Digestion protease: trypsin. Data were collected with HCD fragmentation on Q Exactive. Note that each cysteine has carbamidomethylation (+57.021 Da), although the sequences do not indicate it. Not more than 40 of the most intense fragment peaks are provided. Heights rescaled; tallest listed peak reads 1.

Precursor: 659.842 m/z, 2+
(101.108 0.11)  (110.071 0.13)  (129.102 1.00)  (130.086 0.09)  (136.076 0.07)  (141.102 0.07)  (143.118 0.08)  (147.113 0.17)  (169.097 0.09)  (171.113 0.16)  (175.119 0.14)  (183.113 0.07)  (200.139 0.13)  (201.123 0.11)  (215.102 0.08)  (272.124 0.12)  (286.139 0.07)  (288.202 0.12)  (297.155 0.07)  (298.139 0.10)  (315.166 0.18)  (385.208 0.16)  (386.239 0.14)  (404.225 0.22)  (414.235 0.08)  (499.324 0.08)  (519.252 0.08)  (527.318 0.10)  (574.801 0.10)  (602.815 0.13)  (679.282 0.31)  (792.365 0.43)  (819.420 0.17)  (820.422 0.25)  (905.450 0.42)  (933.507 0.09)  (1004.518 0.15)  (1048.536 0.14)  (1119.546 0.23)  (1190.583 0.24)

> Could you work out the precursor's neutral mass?
Mass (neutral) 1317.669 Da, computed as (m/z − 1.00728) × 2.

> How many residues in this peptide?
12 residues long.

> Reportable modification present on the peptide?
No, nothing to report.

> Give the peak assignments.
792.365: y7 | 905.450: y8 | 679.282: y6 | 1190.583: y11 | 1119.546: y10 | 404.225: y4 | 315.166: b3 | 1004.518: y9 | 175.119: y1 | 386.239: a4 | 200.139: b2 | 101.108: a1 | 527.318: b5 | 298.139: b3-NH3 | 499.324: a5 | 519.252: y5 | 414.235: b4 | 215.102: int. DV | 297.155: b3-H2O | 183.113: b2-NH3 | 286.139: int. ADV

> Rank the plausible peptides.
KADVLICDTAGR
ID confidence: confident, 99%

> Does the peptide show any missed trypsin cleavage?
The count is 1, after K1.